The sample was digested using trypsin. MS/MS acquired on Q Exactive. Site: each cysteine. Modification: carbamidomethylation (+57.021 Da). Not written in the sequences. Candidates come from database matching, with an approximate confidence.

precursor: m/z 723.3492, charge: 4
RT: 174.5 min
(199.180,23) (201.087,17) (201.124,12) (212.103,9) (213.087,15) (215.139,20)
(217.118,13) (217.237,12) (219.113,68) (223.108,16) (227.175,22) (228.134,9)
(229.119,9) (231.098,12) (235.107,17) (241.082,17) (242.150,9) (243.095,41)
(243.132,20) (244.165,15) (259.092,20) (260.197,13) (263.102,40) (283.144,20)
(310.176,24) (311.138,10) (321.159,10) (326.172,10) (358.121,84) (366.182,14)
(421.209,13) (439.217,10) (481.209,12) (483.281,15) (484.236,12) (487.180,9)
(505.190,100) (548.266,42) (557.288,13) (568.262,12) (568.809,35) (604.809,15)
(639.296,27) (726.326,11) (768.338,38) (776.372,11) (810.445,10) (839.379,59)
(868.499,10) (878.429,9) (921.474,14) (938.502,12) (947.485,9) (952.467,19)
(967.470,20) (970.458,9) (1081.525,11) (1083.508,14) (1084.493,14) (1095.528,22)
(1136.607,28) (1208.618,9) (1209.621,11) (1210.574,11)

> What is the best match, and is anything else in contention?
* LAM[+15.9949]AHADLQQLLETEEELAEAEEYK (confidence 99%)

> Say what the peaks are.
[(310.18, "y2"), (421.21, "y3-H2O"), (439.22, "y3"), (484.24, "b9^2+"), (548.27, "b10^2+"), (568.26, "y4"), (604.81, "b11^2+"), (639.30, "y5"), (726.33, "b7"), (768.34, "y6"), (839.38, "y7"), (952.47, "y8"), (967.47, "b9"), (1095.53, "b10"), (1208.62, "b11"), (1209.62, "b11 M+1")]